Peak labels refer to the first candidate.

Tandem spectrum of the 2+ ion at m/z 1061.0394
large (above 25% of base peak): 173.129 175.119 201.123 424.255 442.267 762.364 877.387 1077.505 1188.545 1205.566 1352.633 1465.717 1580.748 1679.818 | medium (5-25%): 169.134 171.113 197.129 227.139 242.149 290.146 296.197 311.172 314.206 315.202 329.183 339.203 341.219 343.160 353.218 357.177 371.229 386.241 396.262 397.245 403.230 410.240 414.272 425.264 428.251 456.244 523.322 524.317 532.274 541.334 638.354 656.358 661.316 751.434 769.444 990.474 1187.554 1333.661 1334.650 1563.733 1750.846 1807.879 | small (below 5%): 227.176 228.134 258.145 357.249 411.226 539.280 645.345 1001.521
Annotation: int(LG) (171.11), a2 (173.13), y1 (175.12), b2 (201.12), int(LL) (227.18), int(GAV) (228.13), int(LGA) (242.15), y2 (290.15), b3-H2O (296.20), int(QSL-H2O) (311.17), b3 (314.21), int(QSL) (329.18), int(LGAV) (341.22), int(GAVD) (343.16), b4-H2O (353.22), b4 (371.23), y3 (403.23), a5 (414.27), b5-H2O (424.26), b5 (442.27), b6-H2O (523.32), y4 (532.27), b6 (541.33), b7-H2O (638.35), b7 (656.36), y5 (661.32), b8-H2O (751.43), y6 (762.36), b8 (769.44), y7 (877.39), y8 (990.47), y9 (1077.51), y10-H2O (1187.55), y10-NH3 (1188.55), y10 (1205.57), y11 (1352.63), y12 (1465.72), y13 (1580.75), y14 (1679.82), y15 (1750.85), y16 (1807.88)
Peptide call: SLLGAVDLFQSLDTEELDR
Posterior probability: 99%
Chemical formula: C92H149N23O34 | Calculated mass: 2120.0637 Da | Precursor error: +0.2 ppm | Explained intensity: 84% | Bond coverage: 17 of 18 | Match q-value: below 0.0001 | Source protein: Mechanosensitive ion channel/cyclic nucleotide-binding domain protein (MXAN_2799, Q1D8K7) | Species: Myxococcus xanthus | Order not shown by the fragments: S1-L2

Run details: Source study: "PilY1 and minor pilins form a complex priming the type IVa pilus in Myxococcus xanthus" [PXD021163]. In terms of species, the sample is from Myxococcus xanthus DK 1622. Experimental condition: strain: DK1622 derivative. Digestion was done with trypsin. The mass spectrometer used for acquisition was Q Exactive.